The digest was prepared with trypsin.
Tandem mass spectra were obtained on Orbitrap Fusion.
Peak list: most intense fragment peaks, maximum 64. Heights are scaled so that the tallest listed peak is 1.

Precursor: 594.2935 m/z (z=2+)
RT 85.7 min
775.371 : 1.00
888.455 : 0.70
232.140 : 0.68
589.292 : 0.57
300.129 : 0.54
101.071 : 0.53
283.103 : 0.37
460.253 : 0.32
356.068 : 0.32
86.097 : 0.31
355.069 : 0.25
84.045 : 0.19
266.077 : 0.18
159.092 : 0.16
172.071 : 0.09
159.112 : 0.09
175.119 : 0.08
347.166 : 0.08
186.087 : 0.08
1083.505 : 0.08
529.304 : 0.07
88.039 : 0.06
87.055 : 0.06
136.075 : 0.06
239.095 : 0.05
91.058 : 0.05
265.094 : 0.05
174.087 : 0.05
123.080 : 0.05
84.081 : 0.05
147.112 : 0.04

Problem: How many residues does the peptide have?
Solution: The peptide is 10 residues long.

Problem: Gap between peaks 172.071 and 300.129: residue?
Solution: Difference 128.058, in line with glutamine (Q) (residue mass 128.059).

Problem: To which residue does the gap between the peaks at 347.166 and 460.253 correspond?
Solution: gap=113.087; residue=leucine or isoleucine (L/I); residue mass=113.084

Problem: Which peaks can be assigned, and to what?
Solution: 84.045 is immonium E-H2O | 86.097 is immonium L/I | 87.055 is a(1) | 88.039 is immonium D | 101.071 is immonium Q | 159.092 is immonium W | 172.071 is b(2) | 175.119 is y(1) | 186.087 is int. GQ | 232.140 is y(2) | 283.103 is b(3)-NH3 | 300.129 is b(3) | 347.166 is y(3) | 460.253 is y(4) | 589.292 is y(5) | 775.371 is y(6) | 888.455 is y(7)

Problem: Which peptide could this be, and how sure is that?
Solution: NGQLWELDGR - 99%